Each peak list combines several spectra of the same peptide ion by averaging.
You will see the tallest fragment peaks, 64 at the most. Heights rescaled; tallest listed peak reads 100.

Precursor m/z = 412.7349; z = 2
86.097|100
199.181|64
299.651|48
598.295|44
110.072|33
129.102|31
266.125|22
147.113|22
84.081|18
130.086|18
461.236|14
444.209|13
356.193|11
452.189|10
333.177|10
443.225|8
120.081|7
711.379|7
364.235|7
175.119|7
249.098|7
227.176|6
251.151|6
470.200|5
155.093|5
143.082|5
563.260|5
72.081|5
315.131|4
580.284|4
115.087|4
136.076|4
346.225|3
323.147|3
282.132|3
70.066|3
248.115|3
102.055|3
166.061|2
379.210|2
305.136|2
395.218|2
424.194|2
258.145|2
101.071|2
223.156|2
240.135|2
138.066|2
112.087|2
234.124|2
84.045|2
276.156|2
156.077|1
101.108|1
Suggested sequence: LIHQGEK
Chance of being right: 0.99
Other contenders: nothing close
PTMs: none; Theoretical neutral mass: 823.4552 Da; Share of listed intensity explained: 87%; Protein's organism: Escherichia coli
Annotation:
147.113,y1 +K
276.156,y2 +E
333.177,y3 +G
461.236,y4 +Q
598.295,y5 +H
299.651,y5++
711.379,y6 +I
356.193,y6++
227.176,b2 +LI
364.235,b3 +H
129.102,y1-H2O
130.086,y1-NH3
258.145,y2-H2O
443.225,y4-H2O
444.209,y4-NH3
580.284,y5-H2O
346.225,b3-H2O
199.181,a2
223.156,internal-IH-CO
251.151,internal-IH
266.125,internal-HQ
315.131,internal-QGE
323.147,internal-HQG
379.210,internal-IHQ
452.189,internal-HQGE
84.045,imm E-H2O
84.081,imm K-NH3
86.097,imm L/I
101.071,imm Q
101.108,imm K
102.055,imm E
110.072,imm H

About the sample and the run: This one is from Escherichia coli. Fragmentation mode: HCD.